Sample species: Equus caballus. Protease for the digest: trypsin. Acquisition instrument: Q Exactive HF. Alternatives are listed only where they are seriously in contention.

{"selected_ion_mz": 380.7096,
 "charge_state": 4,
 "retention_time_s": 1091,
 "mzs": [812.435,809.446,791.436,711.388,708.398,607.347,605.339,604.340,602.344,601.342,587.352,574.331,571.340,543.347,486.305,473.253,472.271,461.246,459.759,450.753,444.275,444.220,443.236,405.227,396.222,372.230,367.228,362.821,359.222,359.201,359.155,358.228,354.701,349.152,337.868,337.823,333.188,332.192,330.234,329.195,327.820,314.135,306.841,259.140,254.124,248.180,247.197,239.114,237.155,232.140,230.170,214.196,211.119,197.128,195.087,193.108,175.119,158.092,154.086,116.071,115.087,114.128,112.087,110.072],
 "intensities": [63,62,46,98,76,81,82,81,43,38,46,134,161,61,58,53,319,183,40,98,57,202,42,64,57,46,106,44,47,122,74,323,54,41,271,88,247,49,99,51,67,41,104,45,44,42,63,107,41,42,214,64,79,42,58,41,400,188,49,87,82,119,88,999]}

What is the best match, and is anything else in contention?
1) [TMT6plex]-QNVHTHLQGTR [99%]

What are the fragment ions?
y1	175.119
y3	333.188
y4	461.246
y5	574.331
y6	711.388
y7	812.435
b1	358.228
b2	472.271
b3	571.340
b4	708.398
b4^2	354.701
b5	809.446
b5^2	405.227
y1-17	158.092
y2-17	259.140
y4-18	443.236
y4-17	444.220
b5-18	791.436
b5-18^2	396.222
a1	330.234
a2	444.275
a3	543.347
internal HT-28	211.119
internal HT	239.114
imm(H)	110.072
imm(R-17)	112.087
intact tag	230.170